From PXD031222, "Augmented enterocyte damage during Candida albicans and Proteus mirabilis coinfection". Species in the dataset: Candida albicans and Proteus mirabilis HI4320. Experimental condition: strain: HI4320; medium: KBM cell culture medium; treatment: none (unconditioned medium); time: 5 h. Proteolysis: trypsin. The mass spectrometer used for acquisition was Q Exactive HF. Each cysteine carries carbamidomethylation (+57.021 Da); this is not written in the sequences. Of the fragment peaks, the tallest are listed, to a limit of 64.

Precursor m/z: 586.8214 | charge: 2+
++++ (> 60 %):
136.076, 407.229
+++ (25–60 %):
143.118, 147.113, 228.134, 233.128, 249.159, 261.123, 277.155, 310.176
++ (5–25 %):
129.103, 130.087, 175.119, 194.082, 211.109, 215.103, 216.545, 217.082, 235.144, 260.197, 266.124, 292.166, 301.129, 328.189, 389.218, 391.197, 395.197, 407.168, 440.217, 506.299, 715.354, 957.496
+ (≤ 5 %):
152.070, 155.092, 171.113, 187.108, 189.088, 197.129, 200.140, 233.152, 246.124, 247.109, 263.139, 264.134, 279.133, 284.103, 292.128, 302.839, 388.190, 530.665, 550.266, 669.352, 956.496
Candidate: VQYLYVPYK
Certainty: almost certain, 99%
Calculated monoisotopic mass: 1171.6277 Da | Precursor mass error: +0.4 ppm | Intensity explained: 73% | Bond coverage: 6 of 8 | Measured neutral mass: 1171.628 Da | Order not fixed by the main ion series: V1-Q2, L4-Y5
Assignments:
407.229  y3+
136.076  imm(Y)
277.155  YL internal
233.128  PY-CO internal
228.134  b2+
147.113  y1+
310.176  y2+
261.123  PY internal
249.159  YL-CO internal
211.109  b2-NH3+
440.217  YLY internal
129.103  y1-H2O+
130.087  y1-NH3+
506.299  y4+
391.197  b3+
235.144  YV-CO internal
292.166  y2-H2O+
389.218  y3-H2O+
264.134  QY-CO internal
263.139  YV internal
292.128  QY internal
197.129  VP internal
200.140  a2+